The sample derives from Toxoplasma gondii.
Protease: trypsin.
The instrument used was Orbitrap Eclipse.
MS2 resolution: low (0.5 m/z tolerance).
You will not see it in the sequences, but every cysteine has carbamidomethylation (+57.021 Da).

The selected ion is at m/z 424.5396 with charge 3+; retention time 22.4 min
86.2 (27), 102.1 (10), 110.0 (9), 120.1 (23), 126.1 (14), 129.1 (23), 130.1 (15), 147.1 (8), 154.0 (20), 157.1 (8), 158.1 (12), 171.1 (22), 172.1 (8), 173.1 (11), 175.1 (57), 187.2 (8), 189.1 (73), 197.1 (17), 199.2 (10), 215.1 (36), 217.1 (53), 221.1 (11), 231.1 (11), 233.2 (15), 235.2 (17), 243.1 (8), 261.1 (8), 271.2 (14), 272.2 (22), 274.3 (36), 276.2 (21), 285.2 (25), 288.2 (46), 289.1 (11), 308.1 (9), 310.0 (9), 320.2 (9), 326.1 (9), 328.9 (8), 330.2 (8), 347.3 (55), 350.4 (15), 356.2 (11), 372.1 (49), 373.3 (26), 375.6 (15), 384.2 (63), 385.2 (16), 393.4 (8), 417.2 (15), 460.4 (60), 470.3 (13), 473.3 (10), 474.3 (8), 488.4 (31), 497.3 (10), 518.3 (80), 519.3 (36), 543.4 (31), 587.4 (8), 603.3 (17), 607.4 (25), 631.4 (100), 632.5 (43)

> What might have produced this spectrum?
* M[Oxidation]HVIGDDDVVR, probability 99%

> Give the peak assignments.
175.1  y1
274.3  y2
373.3  y3
488.4  y4
603.3  y5
285.2  b2
384.2  b3
497.3  b4
157.1  y1-H2O
158.1  y1-NH3
470.3  y4-H2O
120.1  a1
356.2  a3 or y3-NH3
86.2  imm(L/I)
110.0  imm(H)
385.2  b3 M+1

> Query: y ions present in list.
y1, y2, y3, y4 and y5.

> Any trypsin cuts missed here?
No missed cleavages.

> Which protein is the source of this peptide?
Guanylate-binding protein (TGME49_310220, S8G3K6), residues 1175 to 1185.

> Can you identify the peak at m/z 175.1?
m/z 175.1: y1, the last residue (R), charge 1+.